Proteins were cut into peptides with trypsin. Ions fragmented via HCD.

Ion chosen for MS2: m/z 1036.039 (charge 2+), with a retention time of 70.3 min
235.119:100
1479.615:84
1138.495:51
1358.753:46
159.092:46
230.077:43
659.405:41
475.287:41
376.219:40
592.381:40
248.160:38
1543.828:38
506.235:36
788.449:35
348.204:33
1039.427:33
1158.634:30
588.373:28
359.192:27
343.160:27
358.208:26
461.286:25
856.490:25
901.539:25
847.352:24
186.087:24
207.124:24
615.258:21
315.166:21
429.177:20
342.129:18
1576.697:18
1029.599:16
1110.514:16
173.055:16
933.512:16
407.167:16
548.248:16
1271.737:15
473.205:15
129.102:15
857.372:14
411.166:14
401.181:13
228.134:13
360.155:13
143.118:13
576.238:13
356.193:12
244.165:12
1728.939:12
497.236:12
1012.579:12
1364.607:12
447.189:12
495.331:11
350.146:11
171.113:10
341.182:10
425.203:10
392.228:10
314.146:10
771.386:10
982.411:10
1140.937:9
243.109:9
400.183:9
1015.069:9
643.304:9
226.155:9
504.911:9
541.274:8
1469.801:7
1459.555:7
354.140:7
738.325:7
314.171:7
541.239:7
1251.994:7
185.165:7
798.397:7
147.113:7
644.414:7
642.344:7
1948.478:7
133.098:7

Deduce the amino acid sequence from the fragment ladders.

With a charge of 2+, the precursor at m/z 1036.039 amounts to 2070.063 Da as a neutral molecule.

Reading from the C-terminal end, the y series starts at water plus a proton (19.018):
y1 147.113: +128.095 = K
y2 248.160: +101.047 = T
y3 376.219: +128.059 = Q
y4 475.287: +99.068 = V
y5 588.373: +113.086 = L/I
y6 659.405: +71.032 = A
y7 788.449: +129.044 = E
y8 901.539: +113.090 = L/I
y9 1029.599: +128.060 = Q
y10 1158.634: +129.035 = E
y12 1358.753: +200.119 = possibly L/I + S, or T + V (order not shown)
y14 1543.828: +185.075 = possibly A + N, or G + Q (order not shown)
The whole peptide (MH+) lies 527.24 above the last y ion, matching a gap that this step does not resolve

The b ions, taken from the N-terminus, build up from a proton (1.007):
b? 173.055: +172.048 = possibly D + G (order not shown)
b? 230.077: +57.022 = G
b? 343.160: +113.083 = L/I
b? 400.183: +57.023 = G

Across the two ladders, b 400.183 to the complement of y 1543.828: 128.07 = Q

Combined: {172.048}GLGQ{185.075}{200.119}EQLEALVQTK. These steps give only the mass of each gap. Read L as L or I.

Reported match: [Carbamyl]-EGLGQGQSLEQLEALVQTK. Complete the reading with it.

172.048: [Carbamyl]-E, 172.048 by calculation
185.075: GQ, 185.080 by calculation
200.119: SL, 200.116 by calculation
Peptide mass: 2070.059 Da (calculated).

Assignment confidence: very strong
Matched peaks: 147.11 y1 | 248.16 y2 | 376.22 y3 | 475.29 y4 | 588.37 y5 | 659.41 y6 | 788.45 y7 | 901.54 y8 | 1029.60 y9 | 1158.63 y10 | 1358.75 y12 | 1543.83 y14 | 173.06 b1 | 230.08 b2 | 343.16 b3 | 400.18 b4 | 129.10 y1-H2O | 358.21 y3-H2O | 359.19 y3-NH3 | 315.17 a3 | 228.13 internal GLG | 243.11 internal GQG | 314.15 internal QGQ | 314.17 internal LEA | 356.19 internal GLGQ